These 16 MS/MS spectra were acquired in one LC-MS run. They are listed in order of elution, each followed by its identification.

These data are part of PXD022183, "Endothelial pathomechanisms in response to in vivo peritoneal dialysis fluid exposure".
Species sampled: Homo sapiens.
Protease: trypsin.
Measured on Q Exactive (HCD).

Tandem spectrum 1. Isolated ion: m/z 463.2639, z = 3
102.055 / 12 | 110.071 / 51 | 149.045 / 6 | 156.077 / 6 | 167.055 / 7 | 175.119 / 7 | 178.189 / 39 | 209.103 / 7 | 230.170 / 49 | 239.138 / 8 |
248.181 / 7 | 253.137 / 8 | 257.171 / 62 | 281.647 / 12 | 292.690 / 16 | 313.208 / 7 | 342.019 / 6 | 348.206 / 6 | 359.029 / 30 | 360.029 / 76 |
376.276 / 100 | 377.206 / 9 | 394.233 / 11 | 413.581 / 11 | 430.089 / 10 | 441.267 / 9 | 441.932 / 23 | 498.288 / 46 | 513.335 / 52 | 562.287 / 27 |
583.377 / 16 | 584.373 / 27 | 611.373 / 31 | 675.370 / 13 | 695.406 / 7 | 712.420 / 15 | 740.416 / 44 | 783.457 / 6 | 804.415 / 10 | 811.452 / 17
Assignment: (tmt)-M(ox)QGLEAHK(tmt)
Assignment confidence: 99%
Mods: a TMT 6/10/11-plex tag on the N-terminus, oxidation on M1 and a TMT 6/10/11-plex tag on K8
Error: +0.3 ppm
Bond coverage: 6 of 7
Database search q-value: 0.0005
Peak identities: E immonium 102.055 | H immonium 110.071 | internal AH 209.103 | cleaved tag 230.170 | y2 2+ 257.171 | y3 2+ 292.690 | y4-H2O 2+ 348.206 | y1 376.276 | b1 377.206 | b2-CH4SO 441.267 | precursor-CH4SO 3+ 441.932 | b3-CH4SO 498.288 | y2 513.335 | b3 562.287 | y3 584.373 | b4-CH4SO 611.373 | b4 675.370 | y4-H2O 695.406 | b5-CH4SO 740.416 | b5 804.415 | b6-CH4SO 811.452

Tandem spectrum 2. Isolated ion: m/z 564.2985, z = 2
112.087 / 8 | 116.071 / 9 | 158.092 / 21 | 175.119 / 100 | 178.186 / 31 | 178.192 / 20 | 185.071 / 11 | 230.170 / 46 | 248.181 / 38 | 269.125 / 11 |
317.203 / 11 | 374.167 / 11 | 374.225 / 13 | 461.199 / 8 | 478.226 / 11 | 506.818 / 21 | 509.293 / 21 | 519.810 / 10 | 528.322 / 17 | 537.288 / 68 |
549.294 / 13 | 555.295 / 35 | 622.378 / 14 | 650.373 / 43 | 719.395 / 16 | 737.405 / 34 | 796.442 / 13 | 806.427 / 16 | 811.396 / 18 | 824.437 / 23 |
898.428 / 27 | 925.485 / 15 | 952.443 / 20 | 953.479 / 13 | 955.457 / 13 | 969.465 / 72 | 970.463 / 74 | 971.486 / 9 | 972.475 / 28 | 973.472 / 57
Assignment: (tmt)-SGYLSSER
Assignment confidence: 99%
Mods: a TMT 6/10/11-plex tag on the N-terminus
Error: +0.3 ppm
Bond coverage: 7 of 7
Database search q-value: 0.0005
Peak identities: R-NH3 immonium 112.087 | y1-NH3 158.092 | y1 175.119 | cleaved tag 230.170 | b1 317.203 | y3-NH3 374.167 | b2 374.225 | y4-NH3 461.199 | y4 478.226 | a3 509.293 | b3 537.288 | precursor-H2O 2+ 555.295 | a4 622.378 | b4 650.373 | b5-H2O 719.395 | b5 737.405 | a6 796.442 | b6-H2O 806.427 | y7 811.396 | b6 824.437 | a7 925.485 | b7 953.479

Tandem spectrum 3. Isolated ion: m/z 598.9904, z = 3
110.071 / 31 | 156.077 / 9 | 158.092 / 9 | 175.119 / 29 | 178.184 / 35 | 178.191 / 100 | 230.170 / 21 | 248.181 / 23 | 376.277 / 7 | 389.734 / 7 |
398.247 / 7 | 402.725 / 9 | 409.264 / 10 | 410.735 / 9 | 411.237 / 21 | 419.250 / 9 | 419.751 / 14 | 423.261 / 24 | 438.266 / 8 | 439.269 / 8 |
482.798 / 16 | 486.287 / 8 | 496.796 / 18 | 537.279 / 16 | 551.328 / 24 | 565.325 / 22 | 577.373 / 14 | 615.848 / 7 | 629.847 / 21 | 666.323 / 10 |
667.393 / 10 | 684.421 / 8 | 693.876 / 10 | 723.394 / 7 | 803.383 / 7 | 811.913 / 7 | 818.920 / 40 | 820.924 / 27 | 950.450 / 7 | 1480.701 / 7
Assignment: (tmt)-K(tmt)EEFHEQSFR
Assignment confidence: 99%
Mods: a TMT 6/10/11-plex tag on the N-terminus and a TMT 6/10/11-plex tag on K1
Error: +1.5 ppm
Bond coverage: 6 of 9
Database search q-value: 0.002
Peak identities: H immonium 110.071 | y1-NH3 158.092 | y1 175.119 | cleaved tag 230.170 | b3 2+ 423.261 | b4 2+ 496.796 | y4 537.279 | b5 2+ 565.325 | b6 2+ 629.847 | y5 666.323 | b7 2+ 693.876 | y6 803.383 | y7 950.450

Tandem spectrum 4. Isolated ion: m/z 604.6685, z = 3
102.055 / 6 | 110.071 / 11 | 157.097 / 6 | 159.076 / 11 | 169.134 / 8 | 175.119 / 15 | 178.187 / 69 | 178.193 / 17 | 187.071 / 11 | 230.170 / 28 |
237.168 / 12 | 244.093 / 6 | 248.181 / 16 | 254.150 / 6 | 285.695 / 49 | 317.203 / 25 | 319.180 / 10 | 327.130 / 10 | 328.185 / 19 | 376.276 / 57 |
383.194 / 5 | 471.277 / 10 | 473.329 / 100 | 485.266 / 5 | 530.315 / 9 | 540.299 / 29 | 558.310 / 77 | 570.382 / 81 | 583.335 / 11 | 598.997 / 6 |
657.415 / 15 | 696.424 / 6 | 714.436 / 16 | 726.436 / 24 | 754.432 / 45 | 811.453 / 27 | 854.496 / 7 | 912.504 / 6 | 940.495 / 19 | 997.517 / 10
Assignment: (tmt)-SPGSPVGEGTGSPPK(tmt)
Assignment confidence: 99%
Mods: a TMT 6/10/11-plex tag on the N-terminus and a TMT 6/10/11-plex tag on K15
Error: +0.3 ppm
Bond coverage: 12 of 14
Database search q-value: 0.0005
Peak identities: E immonium 102.055 | internal VG 157.097 | internal GT 159.076 | internal GE 187.071 | cleaved tag 230.170 | y2 2+ 237.168 | internal GEG 244.093 | internal PVG 254.150 | y3 2+ 285.695 | b1 317.203 | y1 376.276 | internal PVGE 383.194 | b3 471.277 | y2 473.329 | a4 530.315 | b4-H2O 540.299 | b4 558.310 | y3 570.382 | precursor-NH3 3+ 598.997 | y4 657.415 | y5-H2O 696.424 | y5 714.436 | a6 726.436 | b6 754.432 | b7 811.453 | y7-H2O 854.496 | a8 912.504 | b8 940.495 | b9 997.517

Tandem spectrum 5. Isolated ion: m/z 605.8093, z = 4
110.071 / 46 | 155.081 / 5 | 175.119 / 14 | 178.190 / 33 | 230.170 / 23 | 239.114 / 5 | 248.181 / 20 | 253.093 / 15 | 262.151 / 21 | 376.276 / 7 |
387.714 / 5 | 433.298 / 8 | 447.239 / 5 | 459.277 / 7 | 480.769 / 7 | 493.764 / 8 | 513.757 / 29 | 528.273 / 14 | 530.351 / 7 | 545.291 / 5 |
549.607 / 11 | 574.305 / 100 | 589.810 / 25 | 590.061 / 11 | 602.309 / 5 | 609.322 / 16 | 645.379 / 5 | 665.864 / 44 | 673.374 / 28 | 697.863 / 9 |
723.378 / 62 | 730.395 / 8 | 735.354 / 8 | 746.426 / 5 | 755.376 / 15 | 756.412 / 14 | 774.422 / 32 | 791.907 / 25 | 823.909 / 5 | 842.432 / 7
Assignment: (tmt)-GTADVTHDLQEM(ox)K(tmt)EESR
Assignment confidence: 99%
Mods: a TMT 6/10/11-plex tag on the N-terminus, oxidation on M12 and a TMT 6/10/11-plex tag on K13
Error: +1.1 ppm
Bond coverage: 8 of 16
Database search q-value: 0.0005
Peak identities: H immonium 110.071 | y1 175.119 | cleaved tag 230.170 | internal TH 239.114 | internal HD 253.093 | y2 262.151 | b7-H2O 2+ 447.239 | b3 459.277 | b8 2+ 513.757 | y11 3+ 549.607 | b4 574.305 | precursor-CH4SO 4+ 589.810 | precursor-CH4SO 4+ isotope 590.061 | a5 645.379 | y9-CH4SO 2+ 665.864 | b5 673.374 | y9 2+ 697.863 | y10-CH4SO 2+ 723.378 | a6 746.426 | y10 2+ 755.376 | b6-H2O 756.412 | b6 774.422 | y11-CH4SO 2+ 791.907 | y11 2+ 823.909

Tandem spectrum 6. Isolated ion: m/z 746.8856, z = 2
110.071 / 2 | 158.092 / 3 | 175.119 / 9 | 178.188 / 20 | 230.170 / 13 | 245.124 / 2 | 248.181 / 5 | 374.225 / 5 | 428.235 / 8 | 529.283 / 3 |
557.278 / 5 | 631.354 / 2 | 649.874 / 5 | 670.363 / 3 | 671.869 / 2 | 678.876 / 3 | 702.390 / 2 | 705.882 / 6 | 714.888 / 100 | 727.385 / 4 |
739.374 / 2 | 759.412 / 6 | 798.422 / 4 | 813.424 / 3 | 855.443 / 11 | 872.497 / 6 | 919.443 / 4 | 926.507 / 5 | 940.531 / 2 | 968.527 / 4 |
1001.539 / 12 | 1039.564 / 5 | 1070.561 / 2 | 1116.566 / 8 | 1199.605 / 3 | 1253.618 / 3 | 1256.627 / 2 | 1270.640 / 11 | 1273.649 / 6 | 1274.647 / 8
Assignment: (tmt)-M(ox)DELGAGIAQSR
Assignment confidence: 99%
Mods: a TMT 6/10/11-plex tag on the N-terminus and oxidation on M1
Error: +0.8 ppm
Bond coverage: 8 of 11
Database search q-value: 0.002
Peak identities: y1-NH3 158.092 | y1 175.119 | cleaved tag 230.170 | y2-NH3 245.124 | y9-NH3 2+ 428.235 | b3-CH4SO 557.278 | y6 631.354 | b4-CH4SO 670.363 | y7 702.390 | precursor-CH4SO 2+ 714.888 | b5-CH4SO 727.385 | y8 759.412 | b6-CH4SO 798.422 | b7-CH4SO 855.443 | y9 872.497 | b7 919.443 | b8-CH4SO 968.527 | y10 1001.539 | b9-CH4SO 1039.564 | y11 1116.566

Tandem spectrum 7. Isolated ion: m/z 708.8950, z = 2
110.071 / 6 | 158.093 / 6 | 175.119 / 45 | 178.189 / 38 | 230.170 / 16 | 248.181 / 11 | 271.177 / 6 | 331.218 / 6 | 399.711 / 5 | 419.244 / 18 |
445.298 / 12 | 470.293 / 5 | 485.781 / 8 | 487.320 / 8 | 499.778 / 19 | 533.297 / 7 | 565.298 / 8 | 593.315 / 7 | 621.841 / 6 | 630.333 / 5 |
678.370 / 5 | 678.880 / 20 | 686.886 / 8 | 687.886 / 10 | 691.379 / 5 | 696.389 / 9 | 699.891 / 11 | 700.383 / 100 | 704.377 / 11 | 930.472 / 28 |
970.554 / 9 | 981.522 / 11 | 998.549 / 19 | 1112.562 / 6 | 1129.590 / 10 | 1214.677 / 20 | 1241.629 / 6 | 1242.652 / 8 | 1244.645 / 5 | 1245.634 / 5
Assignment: (tmt)-TRPEVGEMLR
Assignment confidence: 99%
Mods: a TMT 6/10/11-plex tag on the N-terminus
Error: -0.2 ppm
Bond coverage: 6 of 9
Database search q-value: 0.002
Peak identities: y1-NH3 158.093 | y1 175.119 | cleaved tag 230.170 | y2-NH3 271.177 | b1 331.218 | y3 419.244 | b2-NH3 470.293 | b2 487.320 | b7 2+ 499.778 | b8 2+ 565.298 | b9 2+ 621.841 | b4-NH3 696.389 | precursor-H2O 2+ 699.891 | precursor-NH3 2+ 700.383 | y6 704.377 | y8 930.472 | a7 970.554 | b7-NH3 981.522 | b7 998.549 | b8-NH3 1112.562 | b8 1129.590

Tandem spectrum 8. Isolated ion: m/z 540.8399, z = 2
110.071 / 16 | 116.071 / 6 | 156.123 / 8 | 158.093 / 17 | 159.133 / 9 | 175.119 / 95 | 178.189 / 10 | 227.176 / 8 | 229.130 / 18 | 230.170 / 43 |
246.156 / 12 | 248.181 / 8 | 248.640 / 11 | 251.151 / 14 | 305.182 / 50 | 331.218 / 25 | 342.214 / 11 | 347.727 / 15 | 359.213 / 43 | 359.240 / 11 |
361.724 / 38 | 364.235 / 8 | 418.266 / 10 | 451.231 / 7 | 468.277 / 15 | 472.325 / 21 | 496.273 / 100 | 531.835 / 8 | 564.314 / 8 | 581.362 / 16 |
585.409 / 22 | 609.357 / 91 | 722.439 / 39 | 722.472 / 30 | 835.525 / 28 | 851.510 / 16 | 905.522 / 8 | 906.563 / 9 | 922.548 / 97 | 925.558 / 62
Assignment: (tmt)-EHLLLAR
Assignment confidence: 99%
Mods: a TMT 6/10/11-plex tag on the N-terminus
Error: -0.2 ppm
Bond coverage: 6 of 6
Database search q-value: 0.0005
Peak identities: H immonium 110.071 | y1-NH3 158.093 | y1 175.119 | internal LL 227.176 | y2-NH3 229.130 | cleaved tag 230.170 | y2 246.156 | internal HL 251.151 | a1 331.218 | y3-NH3 342.214 | b1 359.213 | y3 359.240 | b4 2+ 361.724 | internal HLL 364.235 | b5 2+ 418.266 | a2 468.277 | y4 472.325 | b2 496.273 | precursor-H2O 2+ 531.835 | a3 581.362 | y5 585.409 | b3 609.357 | b4 722.439 | y6 722.472 | b5 835.525 | b6 906.563

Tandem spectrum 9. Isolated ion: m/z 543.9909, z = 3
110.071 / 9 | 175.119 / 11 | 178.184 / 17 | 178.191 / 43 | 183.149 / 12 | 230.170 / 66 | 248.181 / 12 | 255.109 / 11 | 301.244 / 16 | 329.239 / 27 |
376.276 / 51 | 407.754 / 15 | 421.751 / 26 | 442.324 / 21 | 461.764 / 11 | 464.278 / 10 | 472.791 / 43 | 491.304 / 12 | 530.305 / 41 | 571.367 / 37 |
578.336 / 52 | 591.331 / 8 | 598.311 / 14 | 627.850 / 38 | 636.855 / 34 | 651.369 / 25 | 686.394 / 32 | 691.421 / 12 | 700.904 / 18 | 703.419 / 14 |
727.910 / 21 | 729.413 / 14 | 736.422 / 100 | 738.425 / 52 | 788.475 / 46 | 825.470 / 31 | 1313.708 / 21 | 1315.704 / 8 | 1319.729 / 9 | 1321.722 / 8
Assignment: (tmt)-VLEDRPLSDK(tmt)
Assignment confidence: 99%
Mods: a TMT 6/10/11-plex tag on the N-terminus and a TMT 6/10/11-plex tag on K10
Error: +0.3 ppm
Bond coverage: 9 of 9
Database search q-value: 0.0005
Peak identities: cleaved tag 230.170 | a1 301.244 | b1 329.239 | y1 376.276 | b5 2+ 421.751 | b2 442.324 | b6-NH3 2+ 461.764 | y6-NH3 2+ 464.278 | y6 2+ 472.791 | y2 491.304 | y7 2+ 530.305 | b3 571.367 | y3 578.336 | b9 2+ 627.850 | y9 2+ 651.369 | b4 686.394 | y4 691.421 | y5 788.475 | b5-NH3 825.470

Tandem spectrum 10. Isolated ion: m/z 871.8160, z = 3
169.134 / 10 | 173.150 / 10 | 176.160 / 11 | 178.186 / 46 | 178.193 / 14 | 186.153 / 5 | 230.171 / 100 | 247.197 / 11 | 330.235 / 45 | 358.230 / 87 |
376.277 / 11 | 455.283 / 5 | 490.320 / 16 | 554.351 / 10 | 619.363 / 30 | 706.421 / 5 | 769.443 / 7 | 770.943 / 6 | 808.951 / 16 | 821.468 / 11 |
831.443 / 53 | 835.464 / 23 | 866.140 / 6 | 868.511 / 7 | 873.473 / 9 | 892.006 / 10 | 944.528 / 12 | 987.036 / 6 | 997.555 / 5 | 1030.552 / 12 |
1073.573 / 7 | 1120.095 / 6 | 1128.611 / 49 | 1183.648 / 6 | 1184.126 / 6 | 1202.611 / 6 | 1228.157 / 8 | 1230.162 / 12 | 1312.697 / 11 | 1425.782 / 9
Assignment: (tmt)-QPVSGAVEGK(tmt)EELPDENK(tmt)
Assignment confidence: 99%
Mods: a TMT 6/10/11-plex tag on the N-terminus, a TMT 6/10/11-plex tag on K10 and a TMT 6/10/11-plex tag on K18
Error: -0.2 ppm
Bond coverage: 14 of 17
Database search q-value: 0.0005
Peak identities: cleaved tag 230.171 | a1 330.235 | b1 358.230 | y1 376.277 | b2 455.283 | y2 490.320 | b3 554.351 | y3 619.363 | b10 2+ 706.421 | b6 769.443 | b11 2+ 770.943 | y10 2+ 808.951 | y5 831.443 | b12 2+ 835.464 | precursor-NH3 3+ 866.140 | b7 868.511 | y11 2+ 873.473 | b13 2+ 892.006 | y6 944.528 | y14 2+ 987.036 | b8 997.555 | y15 2+ 1030.552 | y7 1073.573 | y17-NH3 2+ 1120.095 | y17 2+ 1128.611 | y8 1202.611

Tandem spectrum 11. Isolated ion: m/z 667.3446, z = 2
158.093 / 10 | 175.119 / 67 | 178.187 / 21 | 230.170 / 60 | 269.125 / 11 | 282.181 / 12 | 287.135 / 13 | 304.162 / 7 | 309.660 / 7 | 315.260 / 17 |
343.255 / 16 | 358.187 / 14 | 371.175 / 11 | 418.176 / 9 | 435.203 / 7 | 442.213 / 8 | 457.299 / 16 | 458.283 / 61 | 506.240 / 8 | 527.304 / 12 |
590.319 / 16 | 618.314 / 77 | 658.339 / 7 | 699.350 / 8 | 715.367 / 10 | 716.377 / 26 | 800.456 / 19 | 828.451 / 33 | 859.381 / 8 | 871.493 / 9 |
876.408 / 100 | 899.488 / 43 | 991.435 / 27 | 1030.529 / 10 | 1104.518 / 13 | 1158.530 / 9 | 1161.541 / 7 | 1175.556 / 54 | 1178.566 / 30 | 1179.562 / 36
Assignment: (tmt)-LDC(cam)PLAMER
Assignment confidence: 99%
Mods: a TMT 6/10/11-plex tag on the N-terminus and carbamidomethylation on C3
Error: +1.0 ppm
Bond coverage: 8 of 8
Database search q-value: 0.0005
Peak identities: y1-NH3 158.093 | y1 175.119 | cleaved tag 230.170 | internal PLA 282.181 | y2-NH3 287.135 | y2 304.162 | a1 315.260 | b1 343.255 | internal C(cam)PL 371.175 | y3-NH3 418.176 | y3 435.203 | internal C(cam)PLA 442.213 | b2 458.283 | y4 506.240 | a3 590.319 | b3 618.314 | precursor-H2O 2+ 658.339 | y6-NH3 699.350 | b4 715.367 | y6 716.377 | a5 800.456 | b5 828.451 | y7-NH3 859.381 | a6 871.493 | y7 876.408 | b6 899.488 | y8 991.435 | b7 1030.529

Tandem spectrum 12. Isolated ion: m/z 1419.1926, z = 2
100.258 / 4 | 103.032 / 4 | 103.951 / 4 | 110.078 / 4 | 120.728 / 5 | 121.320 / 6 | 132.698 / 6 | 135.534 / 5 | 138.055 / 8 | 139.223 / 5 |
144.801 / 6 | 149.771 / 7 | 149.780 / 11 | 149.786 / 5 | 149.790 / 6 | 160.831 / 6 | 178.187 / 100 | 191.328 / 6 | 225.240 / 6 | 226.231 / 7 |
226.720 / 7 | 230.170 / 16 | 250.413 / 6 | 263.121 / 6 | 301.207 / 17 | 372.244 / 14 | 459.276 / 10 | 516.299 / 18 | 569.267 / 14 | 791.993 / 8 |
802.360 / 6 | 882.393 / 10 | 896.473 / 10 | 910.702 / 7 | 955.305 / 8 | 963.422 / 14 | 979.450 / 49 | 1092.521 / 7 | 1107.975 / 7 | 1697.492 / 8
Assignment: (tmt)-AASGPGPEQEASFTVTVPPSEGSSYR
Assignment confidence: 90%
Mods: a TMT 6/10/11-plex tag on the N-terminus
Error: -0.4 ppm
Bond coverage: 8 of 25
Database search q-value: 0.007
Peak identities: cleaved tag 230.170 | b1 301.207 | b2 372.244 | b3 459.276 | b4 516.299 | y5 569.267 | y8 882.393 | b8 896.473 | y9 979.450

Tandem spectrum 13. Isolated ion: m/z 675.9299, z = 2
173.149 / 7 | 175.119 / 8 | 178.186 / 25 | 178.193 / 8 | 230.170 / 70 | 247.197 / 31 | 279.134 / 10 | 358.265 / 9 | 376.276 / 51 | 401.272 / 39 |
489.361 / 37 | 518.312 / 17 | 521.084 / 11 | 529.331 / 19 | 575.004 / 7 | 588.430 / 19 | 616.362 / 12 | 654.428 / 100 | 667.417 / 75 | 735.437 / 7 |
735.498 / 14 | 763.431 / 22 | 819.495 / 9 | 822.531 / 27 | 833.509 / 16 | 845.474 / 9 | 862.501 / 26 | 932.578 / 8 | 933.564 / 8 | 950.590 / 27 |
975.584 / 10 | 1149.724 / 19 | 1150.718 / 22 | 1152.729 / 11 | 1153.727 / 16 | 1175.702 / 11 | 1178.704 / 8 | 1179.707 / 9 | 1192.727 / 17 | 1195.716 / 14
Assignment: (tmt)-RETFVLK(tmt)
Assignment confidence: 90%
Mods: a TMT 6/10/11-plex tag on the N-terminus and a TMT 6/10/11-plex tag on K7
Error: +1.2 ppm
Bond coverage: 4 of 6
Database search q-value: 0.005
Peak identities: cleaved tag 230.170 | y1-H2O 358.265 | y1 376.276 | y2 489.361 | y3 588.430 | b3 616.362 | precursor-NH3 2+ 667.417 | a4 735.437 | y4 735.498 | b4 763.431 | b5-NH3 845.474 | b5 862.501 | b6 975.584

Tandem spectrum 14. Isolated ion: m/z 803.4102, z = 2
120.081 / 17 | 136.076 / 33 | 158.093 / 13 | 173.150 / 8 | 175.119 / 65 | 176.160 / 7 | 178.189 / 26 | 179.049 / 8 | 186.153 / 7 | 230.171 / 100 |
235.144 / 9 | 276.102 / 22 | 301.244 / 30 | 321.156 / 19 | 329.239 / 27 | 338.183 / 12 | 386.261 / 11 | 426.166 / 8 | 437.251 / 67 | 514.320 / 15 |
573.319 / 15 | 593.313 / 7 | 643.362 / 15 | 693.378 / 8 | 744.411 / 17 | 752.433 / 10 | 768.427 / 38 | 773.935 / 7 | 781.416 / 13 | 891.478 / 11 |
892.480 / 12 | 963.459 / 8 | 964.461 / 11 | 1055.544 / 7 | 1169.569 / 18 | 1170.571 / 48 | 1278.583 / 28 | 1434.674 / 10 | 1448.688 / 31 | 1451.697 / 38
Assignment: (tmt)-VGQETFYDVYR
Assignment confidence: 99%
Mods: a TMT 6/10/11-plex tag on the N-terminus
Error: +1.3 ppm
Bond coverage: 9 of 10
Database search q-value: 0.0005
Peak identities: F immonium 120.081 | Y immonium 136.076 | y1-NH3 158.093 | y1 175.119 | cleaved tag 230.171 | a1 301.244 | y2-NH3 321.156 | b1 329.239 | y2 338.183 | b2 386.261 | internal FYD 426.166 | y3 437.251 | b3 514.320 | b4 643.362 | b5 744.411 | b6 891.478 | b6 isotope 892.480 | y7 963.459 | b8 1169.569

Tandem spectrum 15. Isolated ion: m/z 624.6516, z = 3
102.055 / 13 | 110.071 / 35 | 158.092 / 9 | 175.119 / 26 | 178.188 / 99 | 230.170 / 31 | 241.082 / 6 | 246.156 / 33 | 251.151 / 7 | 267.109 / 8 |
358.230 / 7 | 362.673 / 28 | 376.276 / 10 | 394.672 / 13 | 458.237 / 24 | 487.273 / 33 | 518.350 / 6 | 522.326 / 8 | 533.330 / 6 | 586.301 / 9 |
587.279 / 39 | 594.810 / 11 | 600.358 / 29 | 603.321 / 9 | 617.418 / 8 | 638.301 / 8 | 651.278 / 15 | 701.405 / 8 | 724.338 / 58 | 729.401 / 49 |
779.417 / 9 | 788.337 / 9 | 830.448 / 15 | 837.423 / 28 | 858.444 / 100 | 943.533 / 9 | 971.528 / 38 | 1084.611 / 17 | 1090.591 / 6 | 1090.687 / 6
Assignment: (tmt)-QELEEILHEM(ox)EAR
Assignment confidence: 99%
Mods: a TMT 6/10/11-plex tag on the N-terminus and oxidation on M10
Error: +1.7 ppm
Bond coverage: 10 of 12
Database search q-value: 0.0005
Peak identities: E immonium 102.055 | H immonium 110.071 | y1-NH3 158.092 | y1 175.119 | cleaved tag 230.170 | y2 246.156 | internal LH 251.151 | internal HE 267.109 | b1 358.230 | y6-CH4SO 2+ 362.673 | y6 2+ 394.672 | y4-CH4SO 458.237 | b2 487.273 | y5-CH4SO 587.279 | b3 600.358 | precursor-CH4SO 3+ 603.321 | y5 651.278 | a4 701.405 | y6-CH4SO 724.338 | b4 729.401 | y6 788.337 | a5 830.448 | y7-CH4SO 837.423 | b5 858.444 | a6 943.533 | b6 971.528 | b7 1084.611

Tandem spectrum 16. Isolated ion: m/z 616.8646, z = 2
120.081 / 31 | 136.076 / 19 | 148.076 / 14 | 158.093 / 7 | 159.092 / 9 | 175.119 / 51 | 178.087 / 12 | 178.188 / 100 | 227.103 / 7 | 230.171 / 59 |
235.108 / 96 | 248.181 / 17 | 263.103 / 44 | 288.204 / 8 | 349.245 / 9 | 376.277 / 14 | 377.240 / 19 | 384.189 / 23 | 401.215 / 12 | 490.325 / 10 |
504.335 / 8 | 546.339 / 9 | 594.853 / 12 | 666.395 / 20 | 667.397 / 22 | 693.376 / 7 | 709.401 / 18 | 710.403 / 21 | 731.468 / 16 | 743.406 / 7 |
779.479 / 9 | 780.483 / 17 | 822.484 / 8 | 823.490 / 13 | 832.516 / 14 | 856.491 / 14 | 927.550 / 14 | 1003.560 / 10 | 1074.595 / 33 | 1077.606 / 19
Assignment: (tmt)-FLQLTPER
Assignment confidence: 98%
Mods: a TMT 6/10/11-plex tag on the N-terminus
Error: +1.5 ppm
Bond coverage: 5 of 7
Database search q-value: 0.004
Peak identities: F immonium 120.081 | y1-NH3 158.093 | y1 175.119 | cleaved tag 230.171 | a1 349.245 | b1 377.240 | y3-NH3 384.189 | y3 401.215 | b2 490.325 | b4 731.468 | y6 743.406 | b5 832.516 | y7 856.491